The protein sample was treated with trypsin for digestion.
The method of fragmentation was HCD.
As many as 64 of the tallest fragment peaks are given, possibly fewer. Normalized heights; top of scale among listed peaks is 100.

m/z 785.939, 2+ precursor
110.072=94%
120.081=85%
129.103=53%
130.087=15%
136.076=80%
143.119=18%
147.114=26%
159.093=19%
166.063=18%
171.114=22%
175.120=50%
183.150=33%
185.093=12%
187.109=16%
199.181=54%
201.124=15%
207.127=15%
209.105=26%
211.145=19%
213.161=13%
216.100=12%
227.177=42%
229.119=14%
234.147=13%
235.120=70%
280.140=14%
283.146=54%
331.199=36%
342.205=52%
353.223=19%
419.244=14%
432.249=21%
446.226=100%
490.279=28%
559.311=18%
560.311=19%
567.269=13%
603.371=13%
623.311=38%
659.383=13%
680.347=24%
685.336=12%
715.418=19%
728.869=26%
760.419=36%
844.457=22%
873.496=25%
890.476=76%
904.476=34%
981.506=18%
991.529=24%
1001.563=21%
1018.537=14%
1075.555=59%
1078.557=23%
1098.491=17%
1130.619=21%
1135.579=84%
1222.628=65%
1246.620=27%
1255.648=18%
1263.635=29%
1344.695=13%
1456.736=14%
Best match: LLDVEQLTVQTPSK (99%)
Monoisotopic mass: 1569.8614 Da
Cleavages seen: 12 of 13
Precursor neutral mass: 1569.863 Da
Annotation: 129.10 (y1-H2O+); 130.09 (y1-NH3+); 147.11 (y1+); 199.18 (a2+); 227.18 (b2+); 234.15 (y2+); 331.20 (y3+); 342.21 (b3+); 432.25 (y4+); 560.31 (y5+); 659.38 (y6+); 760.42 (y7+); 873.50 (y8+); 1001.56 (y9+); 1130.62 (y10+); 1344.70 (y12+)